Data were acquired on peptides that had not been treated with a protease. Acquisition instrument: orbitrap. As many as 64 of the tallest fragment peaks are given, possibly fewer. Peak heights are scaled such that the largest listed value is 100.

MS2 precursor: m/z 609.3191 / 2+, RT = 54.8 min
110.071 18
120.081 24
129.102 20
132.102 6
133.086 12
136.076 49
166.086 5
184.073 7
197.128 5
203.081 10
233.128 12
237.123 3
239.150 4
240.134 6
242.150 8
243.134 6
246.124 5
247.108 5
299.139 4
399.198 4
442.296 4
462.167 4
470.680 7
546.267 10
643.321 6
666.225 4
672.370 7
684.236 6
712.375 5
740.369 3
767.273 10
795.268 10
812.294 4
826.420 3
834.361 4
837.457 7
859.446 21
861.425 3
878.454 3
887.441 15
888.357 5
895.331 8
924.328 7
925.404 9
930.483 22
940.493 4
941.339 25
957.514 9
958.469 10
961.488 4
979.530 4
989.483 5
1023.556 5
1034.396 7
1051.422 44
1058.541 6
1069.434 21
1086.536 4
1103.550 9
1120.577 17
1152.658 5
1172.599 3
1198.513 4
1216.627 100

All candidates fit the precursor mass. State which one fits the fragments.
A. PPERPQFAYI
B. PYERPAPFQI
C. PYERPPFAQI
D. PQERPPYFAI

Answer: C (PYERPPFAQI). The b and y ions that match come to 3 for A, 8 for B, 10 for C and 3 for D.

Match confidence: secure, 99%
Fragment assignments: 120.081 immonium F; 132.102 y1; 136.076 immonium Y; 233.128 a2; 242.150 y2-18; 243.134 y2-17; 546.267 b4; 643.321 b5; 672.370 y6; 712.375 a6; 740.369 b6; 859.446 a7; 887.441 b7; 930.483 a8; 940.493 y8-17; 957.514 y8; 958.469 b8; 1058.541 a9; 1086.536 b9; 1103.550 y9-17; 1120.577 y9